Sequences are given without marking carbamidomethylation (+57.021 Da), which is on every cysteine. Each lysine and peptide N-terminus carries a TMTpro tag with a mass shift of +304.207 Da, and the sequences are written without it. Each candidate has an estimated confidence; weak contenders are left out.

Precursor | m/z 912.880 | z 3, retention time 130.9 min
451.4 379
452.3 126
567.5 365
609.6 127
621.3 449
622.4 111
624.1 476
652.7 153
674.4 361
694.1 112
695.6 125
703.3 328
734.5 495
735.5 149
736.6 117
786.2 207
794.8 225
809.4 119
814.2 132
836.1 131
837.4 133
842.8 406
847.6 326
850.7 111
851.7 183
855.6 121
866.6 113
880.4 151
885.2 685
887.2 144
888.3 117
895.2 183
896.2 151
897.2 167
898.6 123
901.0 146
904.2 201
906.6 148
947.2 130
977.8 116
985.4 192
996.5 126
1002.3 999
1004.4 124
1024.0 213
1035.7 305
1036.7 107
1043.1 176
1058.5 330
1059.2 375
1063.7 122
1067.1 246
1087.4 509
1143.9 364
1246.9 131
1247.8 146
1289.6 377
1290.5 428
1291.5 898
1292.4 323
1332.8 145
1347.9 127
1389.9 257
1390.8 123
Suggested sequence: LKGPQ[Deamidated]ITGPSLEGDLGLK
Probability correct: 90%
Not ruled out: none
PTMs: deamidation on Q5 | Chemical formula: C105[13C]21H213N23[15N]6O36 | Theoretical neutral mass: 2735.6255 Da | Cleavages seen: 11 of 17 | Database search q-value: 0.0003 | Taxon: Homo sapiens | Residues the ladder does not order: L1-K2, G3-Q5, P9-L11, G13-D14
Peak assignments:
1002.3: b14++
1087.4: b16++
734.5: y4
624.1: b6++
621.3: y3
451.4: y1
567.5: b5++
1143.9: b17++
674.4: b7++
1058.5: b15++
703.3: b8++
1035.7: y7
1389.9: y11
786.2: b10-H2O++
851.7: b11++
735.5: y4 M+1
906.6: y6
1332.8: y10
1246.9: b6
1347.9: b7
452.3: y1 M+1
695.6: y11++
1390.8: y11 M+1
622.4: y3 M+1
850.7: b2
1036.7: y7 M+1

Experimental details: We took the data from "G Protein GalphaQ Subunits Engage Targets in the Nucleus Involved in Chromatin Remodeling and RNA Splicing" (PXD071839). Origin (species): Homo sapiens. Peptides were produced with trypsin as the protease. Which instrument and fragmentation? Orbitrap Fusion and CID. Fragments were measured at unit resolution, so match them within 0.5 m/z.